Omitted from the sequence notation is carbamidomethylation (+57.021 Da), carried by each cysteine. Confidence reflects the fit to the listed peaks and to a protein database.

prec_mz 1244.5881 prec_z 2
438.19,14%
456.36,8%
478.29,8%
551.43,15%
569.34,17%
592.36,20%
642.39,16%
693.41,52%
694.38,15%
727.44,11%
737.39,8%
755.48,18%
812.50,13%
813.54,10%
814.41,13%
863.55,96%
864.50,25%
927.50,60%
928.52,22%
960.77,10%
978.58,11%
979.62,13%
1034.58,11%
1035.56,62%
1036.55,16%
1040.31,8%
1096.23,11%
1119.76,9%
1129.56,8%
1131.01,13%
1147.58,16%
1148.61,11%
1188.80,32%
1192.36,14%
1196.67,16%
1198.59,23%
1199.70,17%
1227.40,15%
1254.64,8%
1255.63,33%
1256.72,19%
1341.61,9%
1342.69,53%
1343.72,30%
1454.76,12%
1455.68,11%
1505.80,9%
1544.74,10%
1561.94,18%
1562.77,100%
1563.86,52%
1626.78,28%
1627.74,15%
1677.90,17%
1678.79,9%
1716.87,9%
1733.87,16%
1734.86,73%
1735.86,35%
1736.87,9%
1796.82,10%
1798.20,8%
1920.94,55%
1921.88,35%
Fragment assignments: 1562.77 y15, 863.55 y8, 1035.56 y10, 1342.69 y13, 1563.86 y15 iso1, 693.41 y6, 1255.63 y12, 1343.72 y13 iso1, 864.50 y8 iso1, 1198.59 y11, 592.36 y5, 1256.72 y12 iso1, 755.48 b7, 1199.70 y11 iso1, 569.34 b6, 1036.55 y10 iso1, 1733.87 y17, 551.43 b6-H2O, 694.38 y6 iso1, 438.19 b5-H2O, 812.50 b8, 978.58 y9, 727.44 a7, 1096.23 y21^2, 960.77 y18^2, 1544.74 y15-H2O, 1716.87 y17-NH3, 1505.80 y14, 737.39 b7-H2O, 456.36 b5, 1129.56 b11-NH3, 478.29 y4
Best hit: IPSASIWGNGYSGYGN[Deamidated]GITNTTTR 95%
Precursor error: -2.0 ppm
Matched intensity: 56%
Bonds covered: 16 of 23
Protein match: SWI/SNF chromatin-remodeling complex subunit SNF5 (SNF5, P18480)
Protein positions: 402-425
Protein's organism: Saccharomyces cerevisiae

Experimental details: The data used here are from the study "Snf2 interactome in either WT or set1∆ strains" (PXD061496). The sample was taken from Saccharomyces cerevisiae. The sample: material: Snf2-GFP affinity purification; extract: GFP nanobody pull-down, in-gel trypsin digest. The peptides come from proteins digested with trypsin. Spectra from Orbitrap Fusion. Fragment m/z values are accurate only to about 0.5.